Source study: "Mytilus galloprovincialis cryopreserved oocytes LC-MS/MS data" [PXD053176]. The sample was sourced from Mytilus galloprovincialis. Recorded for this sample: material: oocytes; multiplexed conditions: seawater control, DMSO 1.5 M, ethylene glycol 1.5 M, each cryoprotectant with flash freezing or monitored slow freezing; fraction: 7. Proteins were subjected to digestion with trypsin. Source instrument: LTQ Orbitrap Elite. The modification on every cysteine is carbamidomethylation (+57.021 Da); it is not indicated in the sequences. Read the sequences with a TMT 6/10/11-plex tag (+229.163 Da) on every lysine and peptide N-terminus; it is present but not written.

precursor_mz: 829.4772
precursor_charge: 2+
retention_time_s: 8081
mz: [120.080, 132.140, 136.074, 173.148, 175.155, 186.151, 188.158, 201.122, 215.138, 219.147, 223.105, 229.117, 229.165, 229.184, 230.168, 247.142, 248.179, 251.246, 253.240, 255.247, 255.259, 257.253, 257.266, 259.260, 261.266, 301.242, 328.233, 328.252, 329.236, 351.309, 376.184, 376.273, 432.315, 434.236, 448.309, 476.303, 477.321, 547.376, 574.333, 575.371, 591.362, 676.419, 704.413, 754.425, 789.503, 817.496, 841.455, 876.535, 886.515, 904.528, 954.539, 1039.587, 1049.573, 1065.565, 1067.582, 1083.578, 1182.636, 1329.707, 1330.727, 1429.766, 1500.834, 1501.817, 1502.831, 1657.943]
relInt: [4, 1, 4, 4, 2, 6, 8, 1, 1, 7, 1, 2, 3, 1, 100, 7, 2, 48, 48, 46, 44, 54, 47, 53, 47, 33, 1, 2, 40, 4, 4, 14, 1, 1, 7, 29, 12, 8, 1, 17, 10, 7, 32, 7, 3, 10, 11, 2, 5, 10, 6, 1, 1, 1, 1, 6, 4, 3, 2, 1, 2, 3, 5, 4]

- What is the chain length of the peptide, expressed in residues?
  10 residues long.

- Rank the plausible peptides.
  VFVELSYNTK
Reliability: secure, 99%
Other possibilities: none close

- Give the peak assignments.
  120.080 imm(F), 136.074 imm(Y), 230.168 intact tag, 301.242 a1, 329.236 b1, 376.184 int. FVE, 376.273 y1, 448.309 a2, 476.303 b2, 477.321 y2, 547.376 a3, 574.333 y3-NH3, 575.371 b3, 591.362 y3, 676.419 a4, 704.413 b4, 754.425 y4, 789.503 a5, 817.496 b5, 841.455 y5, 876.535 a6, 886.515 b6-H2O, 904.528 b6, 954.539 y6, 1049.573 b7-H2O, 1065.565 y7-H2O, 1067.582 b7, 1083.578 y7, 1329.707 y9, 1657.943 precursor

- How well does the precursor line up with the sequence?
  The m/z should be 829.4819 in theory, so the error is -5.7 ppm.